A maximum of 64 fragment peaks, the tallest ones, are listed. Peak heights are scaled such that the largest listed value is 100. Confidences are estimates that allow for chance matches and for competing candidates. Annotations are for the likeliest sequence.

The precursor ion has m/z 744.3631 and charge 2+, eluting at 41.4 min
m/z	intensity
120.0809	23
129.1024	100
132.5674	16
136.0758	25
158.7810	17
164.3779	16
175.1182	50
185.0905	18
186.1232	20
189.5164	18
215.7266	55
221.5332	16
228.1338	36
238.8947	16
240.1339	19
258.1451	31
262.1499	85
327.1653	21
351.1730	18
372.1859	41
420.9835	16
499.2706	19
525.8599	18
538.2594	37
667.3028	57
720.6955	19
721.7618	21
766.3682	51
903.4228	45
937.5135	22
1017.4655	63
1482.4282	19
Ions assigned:
mz,ion
175.1182,y1 +R
262.1499,y2 +S
538.2594,y4 +FE
667.3028,y5 +E
766.3682,y6 +V
903.4228,y7 +H
1017.4655,y8 +N
258.1451,b3 +SGI
372.1859,b4 +N
240.1339,b3-H2O
228.1338,int. IN
351.1730,int. VNH
120.0809,imm. F
Sequences that fit:
- SGINVNHVEFESR 99%
PTMs: none
Monoisotopic mass: 1486.7165 Da
Matched intensity: 54%
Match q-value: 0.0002
Measured neutral mass: 1486.712 Da
Cleavage: one end was not made by the enzyme

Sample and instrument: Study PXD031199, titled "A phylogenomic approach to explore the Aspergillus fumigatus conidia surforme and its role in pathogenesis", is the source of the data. Sample conditions: material: conidial surface peptides (trypsin shaving); medium: potato dextrose agar. Proteolytic enzyme: trypsin. Acquisition instrument: Q Exactive HF.